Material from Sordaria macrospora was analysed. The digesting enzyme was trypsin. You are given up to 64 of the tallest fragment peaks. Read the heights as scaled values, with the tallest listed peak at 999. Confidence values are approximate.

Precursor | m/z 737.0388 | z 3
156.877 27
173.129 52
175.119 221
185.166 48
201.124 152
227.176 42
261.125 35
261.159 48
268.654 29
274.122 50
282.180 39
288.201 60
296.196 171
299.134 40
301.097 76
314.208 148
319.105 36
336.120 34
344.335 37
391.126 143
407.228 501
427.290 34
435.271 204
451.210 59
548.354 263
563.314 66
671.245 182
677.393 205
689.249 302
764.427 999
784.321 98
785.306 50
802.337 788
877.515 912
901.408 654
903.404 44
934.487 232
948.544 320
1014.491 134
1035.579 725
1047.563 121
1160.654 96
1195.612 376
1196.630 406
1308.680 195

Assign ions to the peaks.
764.427: y6
877.515: y7
802.337: b7
1035.579: y9
901.408: b8
1195.612: y10
948.544: y8
689.249: b6
548.354: y4
175.119: y1
677.393: y5
435.271: y3
1308.680: y11
671.245: b6-H2O
201.124: internal SI
391.126: b3
1014.491: b9
784.321: b7-H2O
301.097: internal C(cam)SA-H2O
288.201: y2
173.129: internal SI-CO
785.306: b7-NH3
274.122: internal LC(cam)
261.159: internal IF
299.134: internal PNS
319.105: internal C(cam)SA

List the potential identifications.
M(ox)QDPNSIVLC(cam)SAISEIFLR
Estimated confidence: 99%
Alternative assignments: none found

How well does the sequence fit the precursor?
theoretical_mz=737.0379; error=+1.2 ppm.

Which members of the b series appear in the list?
b3, b6, b7, b8 and b9.

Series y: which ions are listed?
y1, y2, y3, y4, y5, y6, y7, y8, y9, y10 and y11.